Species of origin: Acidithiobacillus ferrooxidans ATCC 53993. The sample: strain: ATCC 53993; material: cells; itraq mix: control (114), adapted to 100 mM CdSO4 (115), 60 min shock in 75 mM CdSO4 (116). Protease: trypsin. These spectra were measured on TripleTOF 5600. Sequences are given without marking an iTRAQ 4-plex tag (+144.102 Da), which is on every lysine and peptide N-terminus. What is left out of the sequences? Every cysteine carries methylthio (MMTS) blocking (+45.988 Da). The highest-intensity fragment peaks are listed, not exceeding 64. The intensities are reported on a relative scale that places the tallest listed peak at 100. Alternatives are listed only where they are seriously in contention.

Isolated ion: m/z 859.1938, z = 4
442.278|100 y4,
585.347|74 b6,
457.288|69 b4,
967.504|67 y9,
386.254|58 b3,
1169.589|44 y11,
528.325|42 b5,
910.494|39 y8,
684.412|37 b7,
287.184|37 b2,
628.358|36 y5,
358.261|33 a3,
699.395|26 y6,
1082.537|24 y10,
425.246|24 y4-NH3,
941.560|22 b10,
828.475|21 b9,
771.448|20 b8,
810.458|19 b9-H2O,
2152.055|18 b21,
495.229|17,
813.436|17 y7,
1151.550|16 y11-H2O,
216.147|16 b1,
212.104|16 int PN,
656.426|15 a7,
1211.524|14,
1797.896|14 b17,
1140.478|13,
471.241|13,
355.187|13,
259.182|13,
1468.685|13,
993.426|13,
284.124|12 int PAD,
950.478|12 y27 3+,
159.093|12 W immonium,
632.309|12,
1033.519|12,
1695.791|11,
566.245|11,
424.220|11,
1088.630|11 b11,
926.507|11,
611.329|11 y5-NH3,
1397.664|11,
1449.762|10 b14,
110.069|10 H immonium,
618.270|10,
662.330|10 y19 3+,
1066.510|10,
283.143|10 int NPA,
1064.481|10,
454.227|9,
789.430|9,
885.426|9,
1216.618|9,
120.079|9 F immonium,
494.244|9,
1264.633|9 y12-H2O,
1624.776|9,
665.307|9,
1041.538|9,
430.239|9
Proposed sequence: AAVAAGVSGLFMETHPNPADALSDGPNAWPLGR
Assignment confidence: high, 99%
Theoretical neutral mass: 3432.7007 Da | Explained intensity: 78% | Bonds covered: 22 of 32 | Precursor neutral mass: 3432.746 Da | Stretches of unproven order: M12-T14, H15-N17, P18-A21, P30-R33